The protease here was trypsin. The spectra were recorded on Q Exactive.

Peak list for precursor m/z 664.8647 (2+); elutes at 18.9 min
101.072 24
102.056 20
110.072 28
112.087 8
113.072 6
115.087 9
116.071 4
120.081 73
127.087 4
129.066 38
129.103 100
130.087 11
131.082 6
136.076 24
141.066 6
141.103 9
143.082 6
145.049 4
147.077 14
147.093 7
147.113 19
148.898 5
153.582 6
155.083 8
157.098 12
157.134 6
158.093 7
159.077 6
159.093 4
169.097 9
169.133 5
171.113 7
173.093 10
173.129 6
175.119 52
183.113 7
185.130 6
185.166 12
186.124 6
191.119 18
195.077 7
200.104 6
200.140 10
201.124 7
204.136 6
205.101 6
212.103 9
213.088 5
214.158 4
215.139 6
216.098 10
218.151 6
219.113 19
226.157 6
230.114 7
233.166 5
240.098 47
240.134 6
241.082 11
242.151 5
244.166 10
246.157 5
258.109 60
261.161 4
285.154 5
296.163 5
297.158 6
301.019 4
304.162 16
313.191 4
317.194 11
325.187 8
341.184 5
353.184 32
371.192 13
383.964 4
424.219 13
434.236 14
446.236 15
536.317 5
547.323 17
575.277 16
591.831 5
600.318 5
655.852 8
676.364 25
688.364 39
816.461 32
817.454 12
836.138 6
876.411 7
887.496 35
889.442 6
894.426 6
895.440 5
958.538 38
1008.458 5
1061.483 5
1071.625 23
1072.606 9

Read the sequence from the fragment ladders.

With m/z 664.8647 and charge 2+, the precursor has a neutral mass of 1327.715 Da.

With water plus a proton (19.018) as the starting point, the y ladder from the C-terminus reads:
y1 175.119: +156.101 = R
y2 246.157: +71.038 = A
y3 317.194: +71.037 = A
y4 446.236: +129.042 = E
y5 575.277: +129.041 = E
y6 688.364: +113.087 = L/I
y7 816.461: +128.097 = K
y8 887.496: +71.035 = A
y9 958.538: +71.042 = A
y10 1071.625: +113.087 = L/I
Mass difference, last y ion to MH+: 257.10 = a gap that fits A + W, or E + Q (order open)

b series, read from the N-terminus, starting from a proton (1.007):
b2 258.109: +257.102 = a gap that fits A + W, or E + Q (order open)
b3 371.192: +113.083 = L/I

So far the sequence reads [gap 257.102]LAAKLEEAAR, with masses in place of the unread parts. I and L are not distinguished.

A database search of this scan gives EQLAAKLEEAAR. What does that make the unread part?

The gap of 257.102 is EQ, calculated 257.101.
The whole peptide comes to 1327.710 Da, against 1327.715 measured.

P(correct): 0.99
What each peak is:
mz,ion
258.109,b2
175.119,y1
240.098,b2-H2O
688.364,y6
958.538,y9
887.496,y8
816.461,y7
353.184,b3-H2O
101.072,Imm-Q
1071.625,y10
102.056,a1
575.277,y5
446.236,y4
371.192,b3
424.219,b4-H2O
317.194,y3
241.082,b2-NH3
655.852,prec-H2O++
112.087,Imm-R-NH3
230.114,a2
158.093,y1-NH3
536.317,y10++
246.157,y2
591.831,y11-NH3++